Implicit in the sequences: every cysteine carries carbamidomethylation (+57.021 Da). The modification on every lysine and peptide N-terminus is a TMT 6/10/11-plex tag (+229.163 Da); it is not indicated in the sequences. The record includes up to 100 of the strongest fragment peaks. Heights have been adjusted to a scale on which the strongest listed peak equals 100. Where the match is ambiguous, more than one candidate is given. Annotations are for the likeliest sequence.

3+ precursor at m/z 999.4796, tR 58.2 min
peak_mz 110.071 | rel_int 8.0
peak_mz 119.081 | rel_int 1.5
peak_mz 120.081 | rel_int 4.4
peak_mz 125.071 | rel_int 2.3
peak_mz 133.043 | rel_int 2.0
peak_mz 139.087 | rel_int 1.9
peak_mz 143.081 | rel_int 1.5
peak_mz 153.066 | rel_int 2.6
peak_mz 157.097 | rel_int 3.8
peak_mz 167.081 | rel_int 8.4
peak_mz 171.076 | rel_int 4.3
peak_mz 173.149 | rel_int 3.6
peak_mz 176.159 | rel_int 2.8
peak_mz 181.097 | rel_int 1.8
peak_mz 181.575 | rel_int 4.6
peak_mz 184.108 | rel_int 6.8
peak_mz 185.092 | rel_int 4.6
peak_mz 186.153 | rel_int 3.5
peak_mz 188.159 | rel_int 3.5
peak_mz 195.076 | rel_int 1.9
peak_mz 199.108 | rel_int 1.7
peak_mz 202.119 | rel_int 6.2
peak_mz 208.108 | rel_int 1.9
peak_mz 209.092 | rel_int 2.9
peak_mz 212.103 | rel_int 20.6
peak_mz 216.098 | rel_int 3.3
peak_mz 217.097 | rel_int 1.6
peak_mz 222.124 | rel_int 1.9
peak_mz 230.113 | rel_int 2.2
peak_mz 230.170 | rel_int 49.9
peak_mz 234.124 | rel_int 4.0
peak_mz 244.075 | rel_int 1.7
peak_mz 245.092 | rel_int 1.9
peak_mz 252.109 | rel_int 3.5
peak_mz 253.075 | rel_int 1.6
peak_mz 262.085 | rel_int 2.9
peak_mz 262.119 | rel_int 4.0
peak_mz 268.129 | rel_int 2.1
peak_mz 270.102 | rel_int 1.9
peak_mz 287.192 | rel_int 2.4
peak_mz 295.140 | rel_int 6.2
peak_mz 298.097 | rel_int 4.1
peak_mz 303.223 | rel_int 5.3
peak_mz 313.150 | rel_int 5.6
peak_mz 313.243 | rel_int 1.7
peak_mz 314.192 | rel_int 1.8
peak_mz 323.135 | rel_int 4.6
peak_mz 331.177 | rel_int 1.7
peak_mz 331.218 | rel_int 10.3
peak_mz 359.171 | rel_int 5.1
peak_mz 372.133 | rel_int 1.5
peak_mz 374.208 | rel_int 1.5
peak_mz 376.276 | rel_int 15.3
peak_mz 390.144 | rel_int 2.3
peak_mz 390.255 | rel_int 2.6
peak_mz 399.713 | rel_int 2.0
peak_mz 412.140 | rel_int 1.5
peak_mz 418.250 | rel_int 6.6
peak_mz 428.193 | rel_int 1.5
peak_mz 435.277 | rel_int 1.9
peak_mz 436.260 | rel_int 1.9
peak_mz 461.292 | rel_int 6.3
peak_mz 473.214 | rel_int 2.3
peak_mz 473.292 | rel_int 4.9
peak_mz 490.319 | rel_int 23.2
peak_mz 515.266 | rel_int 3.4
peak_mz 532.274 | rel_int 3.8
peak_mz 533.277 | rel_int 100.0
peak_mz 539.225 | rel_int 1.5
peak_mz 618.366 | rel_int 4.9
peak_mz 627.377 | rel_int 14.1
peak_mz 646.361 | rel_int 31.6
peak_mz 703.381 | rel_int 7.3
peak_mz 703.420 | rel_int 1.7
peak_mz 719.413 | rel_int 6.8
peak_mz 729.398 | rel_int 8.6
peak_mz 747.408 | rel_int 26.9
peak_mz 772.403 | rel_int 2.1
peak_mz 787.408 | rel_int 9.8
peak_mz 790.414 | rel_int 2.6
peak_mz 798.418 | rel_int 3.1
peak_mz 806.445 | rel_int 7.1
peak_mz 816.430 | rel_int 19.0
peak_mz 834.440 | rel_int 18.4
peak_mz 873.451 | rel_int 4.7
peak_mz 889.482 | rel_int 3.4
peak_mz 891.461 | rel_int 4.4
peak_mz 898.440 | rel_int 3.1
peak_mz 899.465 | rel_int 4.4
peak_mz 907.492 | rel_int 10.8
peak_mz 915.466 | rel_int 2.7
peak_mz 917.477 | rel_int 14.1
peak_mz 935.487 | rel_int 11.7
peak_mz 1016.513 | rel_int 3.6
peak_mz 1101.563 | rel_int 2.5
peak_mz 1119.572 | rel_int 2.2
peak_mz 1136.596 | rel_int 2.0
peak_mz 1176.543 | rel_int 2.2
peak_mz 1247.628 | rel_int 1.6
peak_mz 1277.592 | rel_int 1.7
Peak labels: 376.276 [y1 +K], 490.319 [y2 +N], 627.377 [y3 +H], 314.192 [y3^2+], 787.408 [y4 +C], 915.466 [y5 +Q], 1016.513 [y6 +T], 1176.543 [y7 +C], 1277.592 [y8 +T], 331.218 [b1 +T], 418.250 [b2 +S], 533.277 [b3 +D], 646.361 [b4 +L], 747.408 [b5 +T], 834.440 [b6 +S], 935.487 [b7 +T], 1119.572 [b9 +PS], 1247.628 [b10 +Q], 473.292 [y2-NH3], 898.440 [y5-NH3], 515.266 [b3-H2O], 729.398 [b5-H2O], 816.430 [b6-H2O], 917.477 [b7-H2O], 1101.563 [b9-H2O], 303.223 [a1], 390.255 [a2], 618.366 [a4], 719.413 [a5], 806.445 [a6], 907.492 [a7], 157.097 [internal-PS-CO], 167.081 [internal-PS-H2O], 181.097 [internal-TP-H2O], 184.108 [internal-PN-CO], 185.092 [internal-PS], 199.108 [internal-TP], 202.119 [internal-TQ-CO], 212.103 [internal-PN], 216.098 [internal-SQ], 230.113 [internal-TQ], 234.124 [internal-NF-CO], 244.075 [internal-TC-H2O], 252.109 [internal-HN], 262.085 [internal-TC], 262.119 [internal-NF], 270.102 [internal-CH-CO], 295.140 [internal-PSQ-H2O], 298.097 [internal-CH], 313.150 [internal-PSQ], 359.171 [internal-PNF], 372.133 [internal-CTQ-H2O], 390.144 [internal-CTQ], 412.140 [internal-CHN], 473.214 [internal-PNFN], 110.071 [Imm-H], 120.081 [Imm-F], 133.043 [Imm-C(cam)], 230.170 [cleaved tag]
Assignment: TSDLTSTPSQPNFNTCTQCHNK (confident, 99%)
Chemical formula: C118[13C]8H200N34[15N]2O44S2 | Monoisotopic mass: 2995.4170 Da | Mass error: +0.0 ppm | Intensity explained: 83% | Cleavages seen: 17 of 21 | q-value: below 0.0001 | Protein match: Protein bassoon (Bsn, O88737) | Organism: Mus musculus | Neutral mass: 2995.417 Da | Order taken from the database: P8-S9, P11-N14

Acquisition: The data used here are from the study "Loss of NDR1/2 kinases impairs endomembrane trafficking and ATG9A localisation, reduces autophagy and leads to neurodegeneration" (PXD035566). The analysed material came from Mus musculus. Protein digestion was performed with trypsin. Recorded with HCD fragmentation (instrument: Orbitrap Eclipse).